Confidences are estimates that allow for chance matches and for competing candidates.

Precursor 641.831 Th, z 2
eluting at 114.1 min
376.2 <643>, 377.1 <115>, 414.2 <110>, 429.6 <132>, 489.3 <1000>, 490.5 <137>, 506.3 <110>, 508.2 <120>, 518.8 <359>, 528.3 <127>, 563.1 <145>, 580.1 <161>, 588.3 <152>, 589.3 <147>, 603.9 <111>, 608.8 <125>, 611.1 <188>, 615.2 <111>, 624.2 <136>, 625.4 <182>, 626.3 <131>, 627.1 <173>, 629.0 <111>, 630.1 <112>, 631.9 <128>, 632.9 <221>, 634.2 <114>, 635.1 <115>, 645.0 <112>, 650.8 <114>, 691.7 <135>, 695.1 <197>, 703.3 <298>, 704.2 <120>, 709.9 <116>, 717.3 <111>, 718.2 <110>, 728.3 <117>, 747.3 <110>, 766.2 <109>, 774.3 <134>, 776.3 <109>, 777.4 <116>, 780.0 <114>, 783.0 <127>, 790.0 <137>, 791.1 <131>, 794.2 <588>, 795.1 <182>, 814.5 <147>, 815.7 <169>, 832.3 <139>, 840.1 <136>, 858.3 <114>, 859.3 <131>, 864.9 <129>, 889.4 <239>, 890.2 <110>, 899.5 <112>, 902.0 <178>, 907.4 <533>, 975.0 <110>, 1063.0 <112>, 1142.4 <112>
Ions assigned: 376.2 y1, 489.3 y2, 588.3 y3, 703.3 y4, 832.3 y5, 518.8 y7++, 580.1 b5, 695.1 b6, 794.2 b7, 907.4 b8, 776.3 b7-H2O, 889.4 y6 or b8-H2O, 632.9 prec-H2O++, 377.1 y1 iso1, 704.2 y4 iso1, 795.1 b7 iso1
Proposed peptides:
  DMFGEDVLK[TMT6plex] (almost certain)
Modified residues: a TMT 6/10/11-plex tag on K9 | Theoretical neutral mass: 1281.6478 Da | Matched intensity: 45% | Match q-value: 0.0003 | Organism: Homo sapiens

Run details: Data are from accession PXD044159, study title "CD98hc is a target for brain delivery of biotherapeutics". The material is from Homo sapiens. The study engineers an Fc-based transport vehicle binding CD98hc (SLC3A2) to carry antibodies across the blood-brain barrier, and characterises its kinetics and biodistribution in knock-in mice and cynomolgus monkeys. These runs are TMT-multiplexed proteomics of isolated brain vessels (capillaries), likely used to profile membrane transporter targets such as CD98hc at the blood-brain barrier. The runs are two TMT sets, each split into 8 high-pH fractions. Proteolysis was carried out with trypsin. The peptide ions were fragmented by CID; the mass spectrometer was Orbitrap Fusion. MS2 resolution: low (0.5 m/z tolerance).